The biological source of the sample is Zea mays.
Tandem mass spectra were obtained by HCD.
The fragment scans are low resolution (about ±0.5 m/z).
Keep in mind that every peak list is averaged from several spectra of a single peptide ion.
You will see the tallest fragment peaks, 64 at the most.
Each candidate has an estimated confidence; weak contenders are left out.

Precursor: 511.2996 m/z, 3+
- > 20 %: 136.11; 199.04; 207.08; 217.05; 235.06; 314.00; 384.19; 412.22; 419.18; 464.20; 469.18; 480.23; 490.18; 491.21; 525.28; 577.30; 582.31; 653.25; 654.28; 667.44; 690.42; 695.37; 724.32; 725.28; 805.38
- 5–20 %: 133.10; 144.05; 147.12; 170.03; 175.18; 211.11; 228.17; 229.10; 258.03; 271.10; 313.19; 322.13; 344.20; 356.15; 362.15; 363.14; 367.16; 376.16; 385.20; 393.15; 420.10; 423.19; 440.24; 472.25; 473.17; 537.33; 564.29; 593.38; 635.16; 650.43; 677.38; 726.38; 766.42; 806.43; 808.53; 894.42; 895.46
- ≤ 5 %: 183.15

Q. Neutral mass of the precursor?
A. Multiplying (m/z − 1.00728) by 3 gives a neutral mass of 1530.877 Da.

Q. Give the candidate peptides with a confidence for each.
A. IGAILGLGIAYAGSQK
ID confidence: 0.99

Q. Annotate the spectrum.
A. 724.32 (y7) | 653.25 (y6) | 490.18 (y5) | 136.11 (immonium Y) | 419.18 (y4) | 725.28 (y7+i) | 525.28 (b6) | 654.28 (y6+i) | 695.37 (b8) | 491.21 (y5+i) | 362.15 (y3) | 677.38 (b8-H2O) | 894.42 (y9) | 420.10 (y4+i) | 147.12 (y1) | 895.46 (y9+i) | 472.25 (y5-H2O) | 344.20 (y3-H2O) | 808.53 (b9) | 635.16 (y6-H2O)